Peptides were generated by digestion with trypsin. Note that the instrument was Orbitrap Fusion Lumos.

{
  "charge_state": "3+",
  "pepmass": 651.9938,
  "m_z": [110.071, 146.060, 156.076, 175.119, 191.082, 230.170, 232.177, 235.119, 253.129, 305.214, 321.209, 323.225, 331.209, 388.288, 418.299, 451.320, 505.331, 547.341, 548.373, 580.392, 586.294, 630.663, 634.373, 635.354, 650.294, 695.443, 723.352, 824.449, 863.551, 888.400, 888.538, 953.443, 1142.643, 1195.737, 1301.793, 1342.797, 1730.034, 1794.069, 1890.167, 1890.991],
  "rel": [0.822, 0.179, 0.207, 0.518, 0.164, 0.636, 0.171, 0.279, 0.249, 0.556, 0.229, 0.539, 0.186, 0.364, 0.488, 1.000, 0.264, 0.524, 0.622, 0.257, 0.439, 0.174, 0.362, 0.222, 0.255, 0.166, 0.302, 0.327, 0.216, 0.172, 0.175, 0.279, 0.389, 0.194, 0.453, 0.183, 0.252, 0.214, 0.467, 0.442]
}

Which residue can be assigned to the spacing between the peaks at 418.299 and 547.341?
Subtraction gives 129.042, which matches the residue mass of glutamate (E) (129.043).

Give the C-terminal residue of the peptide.
R, arginine.

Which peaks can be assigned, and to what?
110.071 = imm H | 175.119 = y1 | 305.214 = cleaved tag | 418.299 = b1 | 547.341 = b2 | 586.294 = y5-CH4SO | 630.663 = p-CH4SO^3+ | 634.373 = b3 | 650.294 = y5 | 723.352 = y6-CH4SO | 824.449 = b4 | 888.400 = y7 | 953.443 = y8-CH4SO

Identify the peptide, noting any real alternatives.
[+304.2071]-IESW[+3.9949]LETHAM[+15.9949]QER - 0.90

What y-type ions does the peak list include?
y1, y5 and y7.

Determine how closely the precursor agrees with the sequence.
Calculated m/z: 651.9935; error: +0.5 ppm.

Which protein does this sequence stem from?
(E3-independent) E2 ubiquitin-conjugating enzyme UBE2O (Ube2o, Q6ZPJ3), residues 1139 to 1151.